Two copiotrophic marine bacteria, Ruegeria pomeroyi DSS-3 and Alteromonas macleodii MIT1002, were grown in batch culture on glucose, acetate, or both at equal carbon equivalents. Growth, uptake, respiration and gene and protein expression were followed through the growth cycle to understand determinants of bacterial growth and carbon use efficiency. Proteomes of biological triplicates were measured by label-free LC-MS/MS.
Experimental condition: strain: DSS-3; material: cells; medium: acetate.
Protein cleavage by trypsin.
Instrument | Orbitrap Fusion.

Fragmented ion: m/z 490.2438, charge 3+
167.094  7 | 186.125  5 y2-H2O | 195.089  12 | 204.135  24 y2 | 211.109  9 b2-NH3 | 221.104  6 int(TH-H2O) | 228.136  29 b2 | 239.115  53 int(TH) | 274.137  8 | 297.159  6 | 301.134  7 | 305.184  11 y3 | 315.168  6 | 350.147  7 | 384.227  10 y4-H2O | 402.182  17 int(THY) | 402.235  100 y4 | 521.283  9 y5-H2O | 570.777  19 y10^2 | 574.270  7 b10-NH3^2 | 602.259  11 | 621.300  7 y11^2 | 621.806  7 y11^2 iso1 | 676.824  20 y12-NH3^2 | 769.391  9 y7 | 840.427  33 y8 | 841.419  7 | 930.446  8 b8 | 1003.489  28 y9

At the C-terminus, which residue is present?
Lysine, symbol K.

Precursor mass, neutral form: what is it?
It comes to 1467.710 Da, via (m/z − 1.00728) × 3.

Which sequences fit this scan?
VQTHYATEHPTGK (prob. 0.99)